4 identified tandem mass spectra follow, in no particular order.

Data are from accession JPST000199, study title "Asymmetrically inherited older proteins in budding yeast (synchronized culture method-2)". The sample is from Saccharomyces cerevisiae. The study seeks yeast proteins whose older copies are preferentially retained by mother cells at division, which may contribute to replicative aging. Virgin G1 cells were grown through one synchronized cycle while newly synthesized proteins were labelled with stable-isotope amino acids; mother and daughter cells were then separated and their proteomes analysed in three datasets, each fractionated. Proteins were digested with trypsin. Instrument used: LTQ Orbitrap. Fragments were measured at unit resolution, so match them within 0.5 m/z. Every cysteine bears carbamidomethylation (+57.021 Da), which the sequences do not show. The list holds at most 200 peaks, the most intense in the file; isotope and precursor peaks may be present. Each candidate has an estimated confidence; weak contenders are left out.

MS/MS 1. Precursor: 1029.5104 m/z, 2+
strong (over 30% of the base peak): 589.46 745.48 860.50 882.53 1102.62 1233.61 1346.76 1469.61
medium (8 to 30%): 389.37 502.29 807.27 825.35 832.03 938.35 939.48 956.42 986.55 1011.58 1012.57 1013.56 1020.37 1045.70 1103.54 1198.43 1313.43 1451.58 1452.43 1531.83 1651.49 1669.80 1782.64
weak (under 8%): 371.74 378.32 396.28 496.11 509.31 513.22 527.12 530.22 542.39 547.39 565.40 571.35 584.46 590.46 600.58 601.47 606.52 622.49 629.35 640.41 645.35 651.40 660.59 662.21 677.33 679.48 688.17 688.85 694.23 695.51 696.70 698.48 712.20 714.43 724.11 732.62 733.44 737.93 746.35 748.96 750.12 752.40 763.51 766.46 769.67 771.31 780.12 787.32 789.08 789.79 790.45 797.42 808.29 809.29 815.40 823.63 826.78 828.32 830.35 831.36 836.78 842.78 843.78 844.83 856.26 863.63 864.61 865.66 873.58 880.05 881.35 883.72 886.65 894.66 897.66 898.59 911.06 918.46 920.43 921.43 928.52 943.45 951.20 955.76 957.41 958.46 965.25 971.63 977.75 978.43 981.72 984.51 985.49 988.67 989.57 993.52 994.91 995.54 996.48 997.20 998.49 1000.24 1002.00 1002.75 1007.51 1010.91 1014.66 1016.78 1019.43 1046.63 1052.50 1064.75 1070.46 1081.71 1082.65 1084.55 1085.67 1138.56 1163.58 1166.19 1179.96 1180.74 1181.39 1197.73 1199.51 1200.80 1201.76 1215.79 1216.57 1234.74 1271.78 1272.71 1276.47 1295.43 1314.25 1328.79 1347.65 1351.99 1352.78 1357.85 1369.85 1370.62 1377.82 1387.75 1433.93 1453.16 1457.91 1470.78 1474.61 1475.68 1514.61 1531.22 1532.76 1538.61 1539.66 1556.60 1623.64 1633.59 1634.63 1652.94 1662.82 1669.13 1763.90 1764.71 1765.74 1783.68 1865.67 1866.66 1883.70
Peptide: FFTMGQIMGGQDGVSIITR [very strong]
Backbone bonds with an ion: 14 of 18 | Protein's organism: Saccharomyces cerevisiae
Interpreted peaks:
y(11)	1102.62
y(12)	1233.61
y(5)	589.46
b(14)	1469.61
y(7)	745.48
y(8)	860.50
y(13)	1346.76
y(17) 2+	882.53
b(16)	1669.80
y(10)	1045.70
b(8)	956.42
y(3)	389.37
y(15)	1531.83
b(12)	1313.43
b(7)	825.35
b(17)	1782.64
b(7)-H2O	807.27
b(14)-H2O	1451.58
b(8)-H2O	938.35
b(11)	1198.43
y(4)	502.29
y(16) 2+	832.03
precursor-H2O 2+	1020.37
b(14)-H2O iso1	1452.43
y(11) iso1	1103.54
b(15)	1556.60
y(9)	988.67
b(9)-H2O	995.54
b(6)-H2O	694.23
b(15)-H2O	1538.61
y(12) iso1	1234.74
a(9)	985.49
y(11)-H2O	1084.55
b(6)	712.20
b(14) iso1	1470.78
b(8) iso1	957.41
y(9) iso1	989.57
y(13) iso1	1347.65
y(16)	1662.82
b(17) iso1	1783.68
a(7)	797.42
b(10)	1070.46
y(7) iso1	746.35
b(11) iso1	1199.51
y(17)	1763.90
y(15) iso1	1532.76
y(5) iso1	590.46
y(10) iso1	1046.63
b(4)	527.12
b(3)	396.28
b(12) iso1	1314.25

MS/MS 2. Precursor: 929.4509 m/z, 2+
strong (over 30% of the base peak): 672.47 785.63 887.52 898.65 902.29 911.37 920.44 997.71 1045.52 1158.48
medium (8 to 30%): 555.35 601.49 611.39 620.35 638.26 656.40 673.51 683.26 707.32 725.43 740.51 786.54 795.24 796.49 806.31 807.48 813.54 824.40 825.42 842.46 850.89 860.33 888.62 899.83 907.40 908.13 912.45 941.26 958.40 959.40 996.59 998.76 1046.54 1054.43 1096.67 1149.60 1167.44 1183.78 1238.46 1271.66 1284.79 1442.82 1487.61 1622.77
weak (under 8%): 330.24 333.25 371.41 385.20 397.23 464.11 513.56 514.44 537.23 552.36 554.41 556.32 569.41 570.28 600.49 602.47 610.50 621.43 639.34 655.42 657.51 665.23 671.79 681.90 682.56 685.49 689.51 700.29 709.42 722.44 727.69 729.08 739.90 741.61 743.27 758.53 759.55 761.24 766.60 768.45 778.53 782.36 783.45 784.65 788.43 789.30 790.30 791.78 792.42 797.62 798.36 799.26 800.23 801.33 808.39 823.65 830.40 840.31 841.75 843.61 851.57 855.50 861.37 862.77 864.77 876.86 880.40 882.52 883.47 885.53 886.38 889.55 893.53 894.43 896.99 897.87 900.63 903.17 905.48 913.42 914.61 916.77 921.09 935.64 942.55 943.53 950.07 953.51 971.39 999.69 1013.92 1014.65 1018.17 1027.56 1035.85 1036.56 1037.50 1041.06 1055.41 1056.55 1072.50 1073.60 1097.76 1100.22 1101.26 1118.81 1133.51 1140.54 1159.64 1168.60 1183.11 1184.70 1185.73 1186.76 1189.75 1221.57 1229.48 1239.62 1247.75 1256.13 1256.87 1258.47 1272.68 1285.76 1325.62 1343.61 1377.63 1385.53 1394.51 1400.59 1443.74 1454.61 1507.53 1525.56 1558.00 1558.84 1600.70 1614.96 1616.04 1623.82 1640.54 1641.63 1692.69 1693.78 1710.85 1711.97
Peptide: QELSEILSAFEFMDAK [very strong]
Backbone bonds with an ion: 9 of 15 | Protein's organism: Saccharomyces cerevisiae
Interpreted peaks:
y(9)	1045.52
a(6)	672.47
y(10)	1158.48
y(7)	887.52
precursor-H2O 2+	920.44
y(8)	958.40
b(7)-NH3	796.49
y(11)	1271.66
y(5)	611.39
b(6)-NH3	683.26
y(9) iso1	1046.54
y(6)	740.51
y(13)	1487.61
y(7) iso1	888.62
y(8) iso1	959.40
b(14)-H2O	1622.77
b(7)	813.54
b(8)-H2O	882.52
y(10) iso1	1159.64
b(11)	1247.75
b(6)	700.29
b(15)-H2O	1693.78
b(9)-H2O	953.51
y(3)	333.25
y(6) iso1	741.61
y(11) iso1	1272.68
y(10)-H2O	1140.54
b(12)-NH3	1377.63
b(7)-NH3 iso1	797.62

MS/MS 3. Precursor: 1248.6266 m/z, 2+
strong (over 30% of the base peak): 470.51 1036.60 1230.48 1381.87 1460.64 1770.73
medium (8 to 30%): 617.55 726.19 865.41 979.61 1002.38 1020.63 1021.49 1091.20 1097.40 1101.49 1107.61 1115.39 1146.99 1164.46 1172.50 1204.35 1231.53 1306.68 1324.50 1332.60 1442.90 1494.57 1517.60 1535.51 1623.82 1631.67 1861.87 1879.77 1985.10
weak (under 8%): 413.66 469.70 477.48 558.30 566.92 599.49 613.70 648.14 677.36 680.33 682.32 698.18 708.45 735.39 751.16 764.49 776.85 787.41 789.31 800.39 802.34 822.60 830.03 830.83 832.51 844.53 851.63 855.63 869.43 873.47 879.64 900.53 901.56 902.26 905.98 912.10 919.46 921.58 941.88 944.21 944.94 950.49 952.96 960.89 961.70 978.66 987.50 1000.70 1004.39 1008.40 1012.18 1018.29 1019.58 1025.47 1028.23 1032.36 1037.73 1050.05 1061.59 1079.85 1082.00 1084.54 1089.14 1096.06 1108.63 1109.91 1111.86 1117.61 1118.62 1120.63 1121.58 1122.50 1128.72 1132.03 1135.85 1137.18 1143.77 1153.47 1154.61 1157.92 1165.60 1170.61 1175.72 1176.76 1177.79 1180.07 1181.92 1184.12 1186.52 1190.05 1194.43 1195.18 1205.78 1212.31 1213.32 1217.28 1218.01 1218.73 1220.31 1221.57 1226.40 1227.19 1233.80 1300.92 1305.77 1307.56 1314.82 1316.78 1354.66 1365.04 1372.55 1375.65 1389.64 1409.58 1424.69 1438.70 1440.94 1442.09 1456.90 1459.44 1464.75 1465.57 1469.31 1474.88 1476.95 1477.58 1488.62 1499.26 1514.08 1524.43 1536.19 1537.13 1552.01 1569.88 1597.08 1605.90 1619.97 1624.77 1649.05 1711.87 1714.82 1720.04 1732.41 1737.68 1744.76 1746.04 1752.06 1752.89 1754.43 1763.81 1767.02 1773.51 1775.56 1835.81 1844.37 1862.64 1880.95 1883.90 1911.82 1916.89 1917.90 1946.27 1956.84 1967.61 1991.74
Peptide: DAEPVTIFEIGCGAGNTFFPILK [very strong]
Backbone bonds with an ion: 16 of 22 | Protein's organism: Saccharomyces cerevisiae
Interpreted peaks:
y(13)	1381.87
b(14)	1460.64
y(16)	1770.73
y(4)	470.51
y(9)	1036.60
b(18)	1879.77
b(10)	1115.39
y(14)	1494.57
b(11)	1172.50
y(15)	1623.82
b(18)-H2O	1861.87
y(5)	617.55
b(7)	726.19
b(15)	1517.60
y(11)	1164.46
b(10)-H2O	1097.40
y(12)	1324.50
y(20) 2+	1091.20
b(16)	1631.67
y(7)	865.41
y(10)	1107.61
y(8)	979.61
b(12)	1332.60
y(12)-H2O	1306.68
y(18)	1985.10
b(9)	1002.38
y(6)	764.49
b(13)	1389.64
y(17)	1883.90
y(9) iso1	1037.73
b(8)	873.47
y(15) iso1	1624.77
b(18) iso1	1880.95
y(10) iso1	1108.63
y(11) iso1	1165.60

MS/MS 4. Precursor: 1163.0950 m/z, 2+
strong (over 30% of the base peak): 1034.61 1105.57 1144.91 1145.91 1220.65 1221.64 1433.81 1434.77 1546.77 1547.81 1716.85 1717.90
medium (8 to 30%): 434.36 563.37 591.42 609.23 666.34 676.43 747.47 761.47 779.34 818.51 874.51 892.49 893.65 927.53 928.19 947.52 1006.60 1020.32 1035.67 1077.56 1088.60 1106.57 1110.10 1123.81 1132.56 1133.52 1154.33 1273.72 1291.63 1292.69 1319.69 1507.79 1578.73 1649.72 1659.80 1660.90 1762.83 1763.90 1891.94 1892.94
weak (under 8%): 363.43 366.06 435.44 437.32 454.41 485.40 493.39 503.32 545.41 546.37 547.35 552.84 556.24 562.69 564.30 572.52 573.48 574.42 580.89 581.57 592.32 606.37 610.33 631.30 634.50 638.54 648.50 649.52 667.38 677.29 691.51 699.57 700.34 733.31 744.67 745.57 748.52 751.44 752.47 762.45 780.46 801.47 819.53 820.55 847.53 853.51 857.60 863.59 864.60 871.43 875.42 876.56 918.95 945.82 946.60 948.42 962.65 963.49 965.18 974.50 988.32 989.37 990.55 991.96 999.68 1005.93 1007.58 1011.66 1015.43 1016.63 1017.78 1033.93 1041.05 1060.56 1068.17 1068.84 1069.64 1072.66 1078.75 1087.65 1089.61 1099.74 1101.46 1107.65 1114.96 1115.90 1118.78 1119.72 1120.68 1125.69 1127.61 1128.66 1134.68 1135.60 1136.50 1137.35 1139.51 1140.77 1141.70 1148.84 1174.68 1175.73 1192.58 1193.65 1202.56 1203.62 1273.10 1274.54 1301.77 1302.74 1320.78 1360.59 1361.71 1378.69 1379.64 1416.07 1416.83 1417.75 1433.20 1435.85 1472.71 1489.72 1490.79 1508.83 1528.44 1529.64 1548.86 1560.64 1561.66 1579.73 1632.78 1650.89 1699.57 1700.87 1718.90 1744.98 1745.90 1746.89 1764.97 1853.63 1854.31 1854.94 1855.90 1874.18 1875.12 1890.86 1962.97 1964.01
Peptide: ATNGGAHGIINVSVSEAAIEASTR [very strong]
Backbone bonds with an ion: 17 of 23 | Protein's organism: Saccharomyces cerevisiae
Interpreted peaks:
y(12)	1220.65
y(15)	1546.77
y(14)	1433.81
y(17)	1716.85
b(12)	1105.57
y(10)	1034.61
y(17) iso1	1717.90
y(15) iso1	1547.81
y(12) iso1	1221.64
y(14) iso1	1434.77
b(9)	779.34
b(10)	892.49
y(8)	818.51
b(12) iso1	1106.57
y(11)	1133.52
y(21) 2+	1020.32
y(5)	563.37
y(13)	1319.69
y(18) 2+	927.53
b(7)	609.23
y(4)	434.36
y(10) iso1	1035.67
y(6)	676.43
b(19)	1762.83
b(20) iso1	1892.94
precursor-H2O 2+	1154.33
b(14)	1291.63
b(11)	1006.60
y(7)	747.47
b(19) iso1	1763.90
y(9)	947.52
y(16)	1659.80
b(12)-NH3	1088.60
y(16) iso1	1660.90
b(18)	1649.72
b(8)	666.34
b(16)	1507.79
b(20)	1891.94
b(17)	1578.73
b(14) iso1	1292.69
b(10)-H2O	874.51
b(14)-H2O	1273.72
b(10) iso1	893.65
b(7)-H2O	591.42
b(9)-H2O	761.47
y(13) iso1	1320.78
y(5) iso1	564.30
a(9)	751.44
b(18) iso1	1650.89
b(9) iso1	780.46
b(12)-H2O	1087.65
y(8) iso1	819.53
b(16) iso1	1508.83
b(11) iso1	1007.58
y(11) iso1	1134.68
b(17) iso1	1579.73
y(6) iso1	677.29
b(12)-NH3 iso1	1089.61
y(9) iso1	948.42
b(19)-H2O	1744.98
y(12)-H2O	1202.56
b(21)	1962.97
b(13)	1192.58
b(16)-H2O	1489.72
b(13) iso1	1193.65
y(7) iso1	748.52
b(18)-NH3	1632.78
b(13)-H2O	1174.68
b(15)-NH3	1361.71
y(4) iso1	435.44
b(15)	1378.69
b(7) iso1	610.33
b(8) iso1	667.38
b(15) iso1	1379.64